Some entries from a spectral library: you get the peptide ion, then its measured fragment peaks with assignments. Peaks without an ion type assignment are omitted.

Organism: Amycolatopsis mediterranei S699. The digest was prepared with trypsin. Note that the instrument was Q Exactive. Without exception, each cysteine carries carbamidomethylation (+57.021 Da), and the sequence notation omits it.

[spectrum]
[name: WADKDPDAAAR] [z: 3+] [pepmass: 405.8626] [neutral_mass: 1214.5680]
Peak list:
  600.310, 100 (y(6))
  159.091, 62 (Imm-W)
  388.230, 56 (y(4))
  175.119, 37 (y(1))
  715.338, 26 (y(7))
  503.255, 26 (y(5))
  84.081, 24 (Imm-K-NH3)
  599.245, 23 (b(5)-NH3)
  317.193, 22 (y(3))
  430.193, 20 (int. ADKD)
  300.659, 17 (y(6)++)
  246.156, 15 (y(2))
  359.155, 11 (int. DKD)
  515.251, 10 (y(10)++)
  158.094, 9 (y(1)-NH3)
  422.218, 8 (y(8)++)
  229.129, 6 (y(2)-NH3)
  230.128, 6 (a(2))
Certainty: very strong, 99%